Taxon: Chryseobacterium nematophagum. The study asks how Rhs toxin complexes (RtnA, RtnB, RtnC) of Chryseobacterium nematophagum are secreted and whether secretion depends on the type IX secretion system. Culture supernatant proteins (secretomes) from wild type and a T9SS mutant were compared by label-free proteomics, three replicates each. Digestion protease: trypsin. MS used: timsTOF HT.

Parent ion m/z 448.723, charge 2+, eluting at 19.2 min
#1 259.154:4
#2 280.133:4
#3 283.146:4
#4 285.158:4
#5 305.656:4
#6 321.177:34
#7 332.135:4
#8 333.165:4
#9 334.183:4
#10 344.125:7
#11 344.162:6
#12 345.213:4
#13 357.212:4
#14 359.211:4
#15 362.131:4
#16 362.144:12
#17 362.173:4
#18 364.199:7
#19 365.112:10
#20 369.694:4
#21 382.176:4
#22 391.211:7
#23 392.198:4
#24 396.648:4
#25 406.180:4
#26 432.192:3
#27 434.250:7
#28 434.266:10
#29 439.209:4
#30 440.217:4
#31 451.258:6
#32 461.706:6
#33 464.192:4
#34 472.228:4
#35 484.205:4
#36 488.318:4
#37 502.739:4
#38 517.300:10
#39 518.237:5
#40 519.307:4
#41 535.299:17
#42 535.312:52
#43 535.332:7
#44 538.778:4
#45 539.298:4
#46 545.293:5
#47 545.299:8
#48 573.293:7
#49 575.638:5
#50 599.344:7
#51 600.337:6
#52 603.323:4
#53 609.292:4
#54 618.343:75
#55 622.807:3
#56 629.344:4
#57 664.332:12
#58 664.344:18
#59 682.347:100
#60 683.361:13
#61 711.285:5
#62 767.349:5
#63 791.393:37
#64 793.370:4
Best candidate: DVM(ox)TISSK (0.99)
Formula: C36H65N9O15S; Explained intensity: 41%; Bonds covered: 5 of 7; Precursor neutral mass: 895.431 Da; Order taken from the database: S6-K8
Ions assigned:
y5-H2O(2+): 259.15
y3: 321.18
y6-NH3(2+): 333.17
b3-H2O: 344.13
y7-CH4SO(2+): 359.21
b3: 362.14
internal M(ox)TI: 362.17
y7(2+): 391.21
y4: 434.27
parent-NH3(2+): 440.22
y5-H2O: 517.30
y5: 535.31
y6-H2O: 664.33
y6: 682.35